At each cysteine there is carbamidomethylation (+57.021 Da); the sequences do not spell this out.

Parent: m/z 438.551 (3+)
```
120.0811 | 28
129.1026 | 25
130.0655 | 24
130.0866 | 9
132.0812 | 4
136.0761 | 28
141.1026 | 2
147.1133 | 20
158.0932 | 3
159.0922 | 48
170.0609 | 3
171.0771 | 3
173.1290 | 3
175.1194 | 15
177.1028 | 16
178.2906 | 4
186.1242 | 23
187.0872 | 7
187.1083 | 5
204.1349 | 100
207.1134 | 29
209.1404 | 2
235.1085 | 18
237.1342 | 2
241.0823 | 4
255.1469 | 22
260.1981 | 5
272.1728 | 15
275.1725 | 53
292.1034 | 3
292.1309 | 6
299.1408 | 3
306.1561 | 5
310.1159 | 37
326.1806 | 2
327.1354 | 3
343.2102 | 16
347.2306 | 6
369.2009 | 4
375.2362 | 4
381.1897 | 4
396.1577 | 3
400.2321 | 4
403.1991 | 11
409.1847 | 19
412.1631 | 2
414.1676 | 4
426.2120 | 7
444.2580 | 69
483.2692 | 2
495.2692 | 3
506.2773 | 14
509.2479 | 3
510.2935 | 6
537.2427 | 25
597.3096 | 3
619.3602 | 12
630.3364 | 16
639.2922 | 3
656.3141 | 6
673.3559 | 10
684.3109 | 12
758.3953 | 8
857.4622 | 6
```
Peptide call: DGHVQFWTAPR
How sure: 0.99
PTMs: none | Molecular formula: C60H84N18O16 | Calculated monoisotopic mass: 1312.6313 Da | Bond coverage: 8 of 10 | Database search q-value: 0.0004
Fragment ions:
  120.0811 immonium F
  158.0932 y1-NH3
  159.0922 immonium W
  175.1194 y1
  255.1469 y2-NH3
  272.1728 y2
  292.1034 b3-H2O
  310.1159 b3
  326.1806 y3-NH3
  343.2102 y3
  381.1897 a4
  409.1847 b4
  444.2580 y4
  509.2479 a5
  537.2427 b5
  630.3364 y5
  656.3141 a6
  684.3109 b6

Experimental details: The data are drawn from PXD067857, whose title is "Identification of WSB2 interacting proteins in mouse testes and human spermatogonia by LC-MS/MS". The study's record names Homo sapiens and Mus musculus. Sample conditions: material: testis lysate; treatment: anti-WSB2 pull-down. Digestion protease: trypsin. What were the spectra measured on? Orbitrap Fusion Lumos. Charge deconvolution was applied to those fragments whose charge was readable.